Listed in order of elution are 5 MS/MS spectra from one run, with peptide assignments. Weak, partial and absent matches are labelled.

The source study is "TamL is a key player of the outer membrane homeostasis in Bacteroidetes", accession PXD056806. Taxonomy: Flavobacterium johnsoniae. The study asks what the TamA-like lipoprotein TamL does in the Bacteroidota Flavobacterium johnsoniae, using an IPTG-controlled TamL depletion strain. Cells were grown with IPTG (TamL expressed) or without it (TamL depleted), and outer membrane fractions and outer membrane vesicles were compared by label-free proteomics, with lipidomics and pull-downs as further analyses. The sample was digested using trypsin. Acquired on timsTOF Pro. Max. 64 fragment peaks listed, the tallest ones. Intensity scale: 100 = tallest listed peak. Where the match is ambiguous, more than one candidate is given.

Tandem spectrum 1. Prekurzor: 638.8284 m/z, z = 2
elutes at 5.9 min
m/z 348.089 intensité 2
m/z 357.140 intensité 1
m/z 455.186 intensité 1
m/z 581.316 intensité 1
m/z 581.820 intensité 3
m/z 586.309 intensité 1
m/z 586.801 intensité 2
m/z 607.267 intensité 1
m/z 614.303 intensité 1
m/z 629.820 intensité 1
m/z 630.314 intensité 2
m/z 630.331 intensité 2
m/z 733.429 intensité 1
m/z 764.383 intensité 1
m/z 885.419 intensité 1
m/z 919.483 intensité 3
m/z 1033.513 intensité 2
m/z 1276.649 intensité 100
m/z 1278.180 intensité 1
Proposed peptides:
1) DKNDATSLEKR - 90%
Fragment matches:
* 455.186 = b4-H2O
* 581.316 = y10²⁺
* 629.820 = p-H2O²⁺
* 630.314 = p-NH3²⁺
* 733.429 = y6
* 919.483 = y8
* 1033.513 = y9
* 1276.649 = p

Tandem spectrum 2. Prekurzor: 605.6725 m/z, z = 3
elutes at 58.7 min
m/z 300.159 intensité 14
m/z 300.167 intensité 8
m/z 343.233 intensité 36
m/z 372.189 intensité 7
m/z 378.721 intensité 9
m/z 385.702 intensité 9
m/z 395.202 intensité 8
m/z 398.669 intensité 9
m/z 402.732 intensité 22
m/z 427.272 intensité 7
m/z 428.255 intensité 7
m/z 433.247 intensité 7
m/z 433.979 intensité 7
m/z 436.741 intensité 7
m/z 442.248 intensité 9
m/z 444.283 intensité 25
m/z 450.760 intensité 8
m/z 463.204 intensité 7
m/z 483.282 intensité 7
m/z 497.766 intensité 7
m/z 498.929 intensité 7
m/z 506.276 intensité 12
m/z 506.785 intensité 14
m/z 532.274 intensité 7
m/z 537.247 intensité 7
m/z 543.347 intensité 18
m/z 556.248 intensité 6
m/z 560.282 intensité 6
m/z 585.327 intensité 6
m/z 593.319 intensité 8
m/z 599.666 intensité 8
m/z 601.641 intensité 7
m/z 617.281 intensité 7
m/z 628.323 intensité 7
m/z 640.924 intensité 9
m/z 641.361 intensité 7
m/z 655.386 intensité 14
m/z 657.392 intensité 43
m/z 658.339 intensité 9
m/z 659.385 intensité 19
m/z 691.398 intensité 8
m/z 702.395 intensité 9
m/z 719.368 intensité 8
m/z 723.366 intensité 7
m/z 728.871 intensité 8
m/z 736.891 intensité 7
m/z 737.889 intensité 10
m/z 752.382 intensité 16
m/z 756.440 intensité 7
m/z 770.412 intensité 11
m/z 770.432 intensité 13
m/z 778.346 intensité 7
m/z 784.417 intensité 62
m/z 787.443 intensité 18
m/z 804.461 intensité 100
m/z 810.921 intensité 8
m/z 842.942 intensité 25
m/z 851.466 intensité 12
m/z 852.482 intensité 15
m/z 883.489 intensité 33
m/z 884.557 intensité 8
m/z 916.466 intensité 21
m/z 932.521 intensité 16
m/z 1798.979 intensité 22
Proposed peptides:
1) IENKGIEVQFNVTPVK - 99%
Fragment matches:
* 300.167 = int NKG
* 343.233 = y3
* 372.189 = int ENK
* 402.732 = y7²⁺
* 433.247 = b8-H2O²⁺
* 442.248 = b8²⁺
* 444.283 = y4
* 497.766 = b9-NH3²⁺
* 506.276 = b9²⁺
* 543.347 = y5
* 599.666 = p-H2O³⁺
* 628.323 = b11-NH3²⁺
* 655.386 = b6
* 657.392 = y6
* 736.891 = b13²⁺
* 784.417 = b7
* 787.443 = y7-NH3
* 804.461 = y7
* 842.942 = y15-NH3²⁺
* 851.466 = y15²⁺
* 883.489 = b8
* 932.521 = y8

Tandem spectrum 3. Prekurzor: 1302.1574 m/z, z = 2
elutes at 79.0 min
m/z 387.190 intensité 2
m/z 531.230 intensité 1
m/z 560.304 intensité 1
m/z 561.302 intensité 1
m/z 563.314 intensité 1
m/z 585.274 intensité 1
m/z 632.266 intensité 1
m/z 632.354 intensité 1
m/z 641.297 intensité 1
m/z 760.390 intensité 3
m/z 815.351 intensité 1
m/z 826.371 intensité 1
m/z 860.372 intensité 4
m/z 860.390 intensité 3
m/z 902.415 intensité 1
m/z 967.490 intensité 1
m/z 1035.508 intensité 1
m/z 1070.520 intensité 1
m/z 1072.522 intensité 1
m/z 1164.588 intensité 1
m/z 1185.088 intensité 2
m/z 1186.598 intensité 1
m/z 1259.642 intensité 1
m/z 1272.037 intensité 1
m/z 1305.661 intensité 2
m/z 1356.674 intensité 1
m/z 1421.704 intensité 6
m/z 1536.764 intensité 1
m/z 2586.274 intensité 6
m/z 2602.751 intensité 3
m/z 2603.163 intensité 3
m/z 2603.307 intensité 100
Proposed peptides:
1) ELIDNSGMPILSAVQFQEAADQVK - 60%
2) none of these - 40%
Fragment matches:
* 560.304 = y5
* 760.390 = y7
* 860.390 = b8
* 1035.508 = y9
* 1070.520 = b10
* 2603.307 = p

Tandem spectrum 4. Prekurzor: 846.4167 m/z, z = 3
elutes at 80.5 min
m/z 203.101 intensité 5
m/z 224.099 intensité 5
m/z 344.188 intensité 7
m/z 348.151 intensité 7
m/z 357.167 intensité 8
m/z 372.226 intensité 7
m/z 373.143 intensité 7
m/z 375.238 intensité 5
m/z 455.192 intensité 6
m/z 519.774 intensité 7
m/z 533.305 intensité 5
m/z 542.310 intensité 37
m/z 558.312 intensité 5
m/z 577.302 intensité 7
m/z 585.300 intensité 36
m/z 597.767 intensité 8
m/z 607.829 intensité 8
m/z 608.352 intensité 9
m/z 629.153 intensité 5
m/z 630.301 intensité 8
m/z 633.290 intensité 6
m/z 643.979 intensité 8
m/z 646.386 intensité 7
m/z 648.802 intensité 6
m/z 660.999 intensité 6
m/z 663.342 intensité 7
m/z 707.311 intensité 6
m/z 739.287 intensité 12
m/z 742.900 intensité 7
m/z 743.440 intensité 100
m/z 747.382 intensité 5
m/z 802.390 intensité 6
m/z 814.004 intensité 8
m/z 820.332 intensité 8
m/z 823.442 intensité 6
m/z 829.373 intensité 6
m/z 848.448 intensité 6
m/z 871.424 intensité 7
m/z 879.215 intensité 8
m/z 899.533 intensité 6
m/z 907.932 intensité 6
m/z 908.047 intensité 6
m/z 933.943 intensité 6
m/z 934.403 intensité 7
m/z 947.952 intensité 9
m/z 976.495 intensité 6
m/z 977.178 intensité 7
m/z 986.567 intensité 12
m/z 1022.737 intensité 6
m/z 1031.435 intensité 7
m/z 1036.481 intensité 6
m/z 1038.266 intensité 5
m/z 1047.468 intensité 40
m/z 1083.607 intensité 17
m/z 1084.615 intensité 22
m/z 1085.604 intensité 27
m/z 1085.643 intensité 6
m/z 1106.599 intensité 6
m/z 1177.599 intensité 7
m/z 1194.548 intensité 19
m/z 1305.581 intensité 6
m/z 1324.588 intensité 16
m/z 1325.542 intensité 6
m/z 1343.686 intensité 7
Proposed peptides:
1) SGNLNVDEFAFEMPSGVPASLLSR - 90%
Fragment matches:
* 372.226 = y7²⁺
* 375.238 = y3
* 533.305 = y11-H2O²⁺
* 542.310 = y11²⁺
* 585.300 = b6
* 607.829 = y12²⁺
* 646.386 = y6
* 663.342 = y13-H2O²⁺
* 743.440 = y7
* 829.373 = b8
* 899.533 = y9
* 986.567 = y10
* 1047.468 = b10
* 1083.607 = y11
* 1084.615 = y11 13C
* 1194.548 = b11
* 1305.581 = b12-H2O
* 1343.686 = y13

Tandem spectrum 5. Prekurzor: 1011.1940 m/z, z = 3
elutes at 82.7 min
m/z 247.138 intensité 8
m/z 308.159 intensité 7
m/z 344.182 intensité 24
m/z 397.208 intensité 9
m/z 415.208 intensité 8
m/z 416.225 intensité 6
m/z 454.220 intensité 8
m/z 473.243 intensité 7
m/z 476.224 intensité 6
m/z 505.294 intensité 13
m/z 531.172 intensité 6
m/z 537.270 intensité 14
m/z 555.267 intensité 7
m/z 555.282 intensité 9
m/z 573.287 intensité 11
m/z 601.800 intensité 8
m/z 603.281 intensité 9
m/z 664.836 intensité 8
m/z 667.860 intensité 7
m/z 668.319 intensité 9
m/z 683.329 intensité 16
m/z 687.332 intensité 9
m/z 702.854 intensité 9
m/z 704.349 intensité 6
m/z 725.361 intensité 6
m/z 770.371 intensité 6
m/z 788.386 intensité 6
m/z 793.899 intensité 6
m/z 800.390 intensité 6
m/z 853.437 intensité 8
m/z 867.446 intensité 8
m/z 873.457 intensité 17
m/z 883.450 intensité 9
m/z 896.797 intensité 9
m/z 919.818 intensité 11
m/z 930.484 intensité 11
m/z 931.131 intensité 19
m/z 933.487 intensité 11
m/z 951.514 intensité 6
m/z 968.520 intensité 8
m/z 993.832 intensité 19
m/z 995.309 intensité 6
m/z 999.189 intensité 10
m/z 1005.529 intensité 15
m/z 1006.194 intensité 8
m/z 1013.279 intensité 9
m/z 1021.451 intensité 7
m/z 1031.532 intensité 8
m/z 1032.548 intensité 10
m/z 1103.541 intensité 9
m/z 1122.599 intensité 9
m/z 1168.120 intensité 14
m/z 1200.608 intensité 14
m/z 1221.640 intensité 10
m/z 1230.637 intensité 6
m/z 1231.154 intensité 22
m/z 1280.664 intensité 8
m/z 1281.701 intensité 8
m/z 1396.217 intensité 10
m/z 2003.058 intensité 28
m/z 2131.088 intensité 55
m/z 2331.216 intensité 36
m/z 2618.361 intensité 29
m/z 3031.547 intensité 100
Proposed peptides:
1) ELTAGTQSIEGLGDITIMGLYTVYETKK - 90%
Fragment matches:
* 344.182 = b3
* 397.208 = b4-H2O
* 505.294 = y4
* 555.282 = b6-H2O
* 573.287 = b6
* 683.329 = b7-H2O
* 770.371 = b8-H2O
* 788.386 = b8
* 883.450 = b9-H2O
* 896.797 = y25³⁺
* 930.484 = y26³⁺
* 1005.529 = p-NH3³⁺
* 1031.532 = y8
* 1122.599 = y20²⁺
* 1200.608 = b12
* 1221.640 = y22-NH3²⁺
* 1280.664 = y23²⁺
* 2131.088 = y19
* 2331.216 = y21
* 3031.547 = p